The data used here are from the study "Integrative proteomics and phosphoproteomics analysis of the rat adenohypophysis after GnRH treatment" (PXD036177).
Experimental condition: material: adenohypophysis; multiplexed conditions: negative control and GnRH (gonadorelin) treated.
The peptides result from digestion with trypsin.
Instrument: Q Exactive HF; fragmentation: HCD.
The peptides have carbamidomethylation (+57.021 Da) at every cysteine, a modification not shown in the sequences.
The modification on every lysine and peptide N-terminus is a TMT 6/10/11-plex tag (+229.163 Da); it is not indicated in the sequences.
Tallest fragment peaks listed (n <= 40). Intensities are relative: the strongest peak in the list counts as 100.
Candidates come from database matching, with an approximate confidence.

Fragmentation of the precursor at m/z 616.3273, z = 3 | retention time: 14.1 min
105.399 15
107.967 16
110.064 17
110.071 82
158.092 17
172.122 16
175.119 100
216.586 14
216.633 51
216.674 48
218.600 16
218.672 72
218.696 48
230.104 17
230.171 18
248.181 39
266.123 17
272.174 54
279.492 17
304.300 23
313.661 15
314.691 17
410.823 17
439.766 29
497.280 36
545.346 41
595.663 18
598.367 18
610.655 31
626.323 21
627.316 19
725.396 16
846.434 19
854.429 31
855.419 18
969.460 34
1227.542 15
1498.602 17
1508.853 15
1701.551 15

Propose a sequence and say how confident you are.
1) RNQLHDEVHQWR	99%

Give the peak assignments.
175.119 → y1
626.323 → y4
313.661 → y4++
725.396 → y5
854.429 → y6
969.460 → y7
314.691 → b3++
439.766 → b5++
497.280 → b6++
158.092 → y1-NH3
610.655 → precursor-NH3+++
110.071 → H immonium
230.171 → tag ion

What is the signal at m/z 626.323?
Assignment for m/z 626.323: y4, i.e. the last 4 residues (HQWR), charge 1+.

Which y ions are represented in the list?
y1, y4, y5, y6 and y7.

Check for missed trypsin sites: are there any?
1 in total, after R1.